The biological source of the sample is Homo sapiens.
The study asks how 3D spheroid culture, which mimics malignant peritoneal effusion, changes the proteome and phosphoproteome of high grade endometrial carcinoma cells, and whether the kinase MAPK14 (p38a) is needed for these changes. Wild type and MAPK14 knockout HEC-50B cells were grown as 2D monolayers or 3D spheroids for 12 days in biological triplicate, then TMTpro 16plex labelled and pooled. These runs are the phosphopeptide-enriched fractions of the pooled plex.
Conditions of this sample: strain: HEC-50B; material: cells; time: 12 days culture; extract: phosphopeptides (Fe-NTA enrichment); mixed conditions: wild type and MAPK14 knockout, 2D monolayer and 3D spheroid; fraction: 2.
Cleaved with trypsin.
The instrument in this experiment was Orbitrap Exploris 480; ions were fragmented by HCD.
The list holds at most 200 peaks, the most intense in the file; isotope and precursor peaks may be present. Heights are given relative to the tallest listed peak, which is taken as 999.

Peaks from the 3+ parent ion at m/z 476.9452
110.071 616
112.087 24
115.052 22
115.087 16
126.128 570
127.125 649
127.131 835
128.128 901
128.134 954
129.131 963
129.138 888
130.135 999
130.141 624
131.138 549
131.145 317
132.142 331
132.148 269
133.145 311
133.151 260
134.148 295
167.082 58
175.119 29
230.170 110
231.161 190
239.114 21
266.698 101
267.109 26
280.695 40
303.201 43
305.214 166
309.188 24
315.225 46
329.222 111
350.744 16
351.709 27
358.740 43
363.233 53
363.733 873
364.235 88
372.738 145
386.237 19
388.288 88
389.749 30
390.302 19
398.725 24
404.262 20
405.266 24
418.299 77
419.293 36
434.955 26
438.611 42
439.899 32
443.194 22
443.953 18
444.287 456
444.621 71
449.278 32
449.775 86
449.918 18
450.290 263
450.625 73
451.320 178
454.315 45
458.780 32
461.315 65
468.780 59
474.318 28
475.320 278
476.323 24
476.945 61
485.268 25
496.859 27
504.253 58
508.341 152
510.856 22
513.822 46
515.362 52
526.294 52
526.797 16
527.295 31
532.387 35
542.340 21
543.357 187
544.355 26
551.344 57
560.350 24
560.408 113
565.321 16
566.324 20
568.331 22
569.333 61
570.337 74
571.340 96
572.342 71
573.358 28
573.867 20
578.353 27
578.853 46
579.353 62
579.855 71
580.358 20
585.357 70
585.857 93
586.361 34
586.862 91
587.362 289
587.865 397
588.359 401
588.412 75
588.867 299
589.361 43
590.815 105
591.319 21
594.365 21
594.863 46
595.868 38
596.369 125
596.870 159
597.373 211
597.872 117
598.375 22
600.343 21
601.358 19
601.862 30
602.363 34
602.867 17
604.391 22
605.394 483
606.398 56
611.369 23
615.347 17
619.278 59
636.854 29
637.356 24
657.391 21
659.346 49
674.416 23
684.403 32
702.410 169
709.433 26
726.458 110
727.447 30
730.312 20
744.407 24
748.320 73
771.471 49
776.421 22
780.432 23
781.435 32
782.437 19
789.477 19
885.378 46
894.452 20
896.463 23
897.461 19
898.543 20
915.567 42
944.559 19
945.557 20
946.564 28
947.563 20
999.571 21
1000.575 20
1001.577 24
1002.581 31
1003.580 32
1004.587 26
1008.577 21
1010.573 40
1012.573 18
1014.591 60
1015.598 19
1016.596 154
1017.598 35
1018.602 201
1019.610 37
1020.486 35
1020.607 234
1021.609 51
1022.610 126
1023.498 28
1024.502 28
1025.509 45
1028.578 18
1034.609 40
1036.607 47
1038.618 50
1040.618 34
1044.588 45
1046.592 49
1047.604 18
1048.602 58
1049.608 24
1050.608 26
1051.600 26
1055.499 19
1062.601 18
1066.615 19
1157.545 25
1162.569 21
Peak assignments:
  451.320 y1
  508.341 y2
  605.394 y3
  303.201 y3++
  461.315 b1
  231.161 b1++
  329.222 b3++
  674.416 y4-H3PO4
  726.458 b4-H3PO4
  363.733 b4-H3PO4++
  444.287 precursor-H3PO4+++
  476.945 precursor+++
  112.087 Imm-R-NH3
  305.214 tag ion
  126.128 reporter
  127.125 reporter
  127.131 reporter
  128.128 reporter
  128.134 reporter
  129.131 reporter
  129.138 reporter
  130.135 reporter
  130.141 reporter
  131.138 reporter
  131.145 reporter
  132.142 reporter
  132.148 reporter
  133.145 reporter
  133.151 reporter
  134.148 reporter
  364.235 b4-H3PO4++ isotope
  444.621 precursor-H3PO4+++ isotope
  606.398 y3 isotope
Top hit: [+304.2071]-RPVS[+79.9663]PGK[+304.2071]
Certainty: 0.90
Modified residues: a TMTpro tag on the N-terminus, phosphorylation on S4 and a TMTpro tag on K7; Elemental formula: C48[13C]14H108N13[15N]4O18P; Theoretical neutral mass: 1427.8147 Da; Backbone bonds with an ion: 5 of 6; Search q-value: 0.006